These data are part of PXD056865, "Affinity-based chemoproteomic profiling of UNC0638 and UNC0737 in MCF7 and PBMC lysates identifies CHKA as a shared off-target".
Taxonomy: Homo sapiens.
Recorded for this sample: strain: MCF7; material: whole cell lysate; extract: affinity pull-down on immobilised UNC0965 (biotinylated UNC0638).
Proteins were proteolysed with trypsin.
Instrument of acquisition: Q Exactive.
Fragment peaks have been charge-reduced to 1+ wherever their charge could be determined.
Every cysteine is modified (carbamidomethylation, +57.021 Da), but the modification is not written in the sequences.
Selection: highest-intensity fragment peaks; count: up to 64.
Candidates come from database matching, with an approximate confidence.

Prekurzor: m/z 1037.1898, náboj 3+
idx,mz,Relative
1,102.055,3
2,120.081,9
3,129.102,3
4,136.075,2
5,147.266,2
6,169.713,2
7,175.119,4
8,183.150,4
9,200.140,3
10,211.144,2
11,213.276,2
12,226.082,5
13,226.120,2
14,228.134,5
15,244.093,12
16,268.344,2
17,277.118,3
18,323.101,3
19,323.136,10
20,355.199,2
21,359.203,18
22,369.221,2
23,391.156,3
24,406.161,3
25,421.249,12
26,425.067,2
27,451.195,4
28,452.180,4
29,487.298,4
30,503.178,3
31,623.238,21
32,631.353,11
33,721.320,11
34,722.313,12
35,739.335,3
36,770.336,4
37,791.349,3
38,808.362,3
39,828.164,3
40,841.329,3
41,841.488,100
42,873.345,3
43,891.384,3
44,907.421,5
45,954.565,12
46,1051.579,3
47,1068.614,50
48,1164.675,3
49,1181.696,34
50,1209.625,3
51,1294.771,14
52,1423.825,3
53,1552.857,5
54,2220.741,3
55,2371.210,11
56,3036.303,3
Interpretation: QPNENGVSVQNENFEEIINLPIGSKPSR (90%)
Modifications: none
Chemical formula: C133H213N39O47
Error: -0.0 ppm
Matched intensity: 88%
Bond coverage: 13 of 27
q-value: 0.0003
Source protein: Ensconsin (MAP7, Q14244)
Residues: 679-706
Observed mass: 3108.548 Da
Peak labels:
175.119 → y1
359.203 → y3
487.298 → y4
631.353 → y6
841.488 → y8
421.249 → y8++
954.565 → y9
1068.614 → y10
1181.696 → y11
1294.771 → y12
1423.825 → y13
1552.857 → y14
2371.210 → y21
226.120 → b2
739.335 → b7
1051.579 → y10-NH3
1164.675 → y11-NH3
323.136 → b3-NH3
451.195 → b4-H2O
452.180 → b4-NH3
623.238 → b6-NH3
721.320 → b7-H2O
722.313 → b7-NH3
808.362 → b8-H2O
907.421 → b9-H2O
183.150 → internal LP-CO
200.140 → internal VQ-CO
211.144 → internal LP
226.082 → internal NE-H2O
228.134 → internal VQ
244.093 → internal NE
277.118 → internal FE
355.199 → internal PIGS
406.161 → internal FEE
102.055 → E immonium
120.081 → F immonium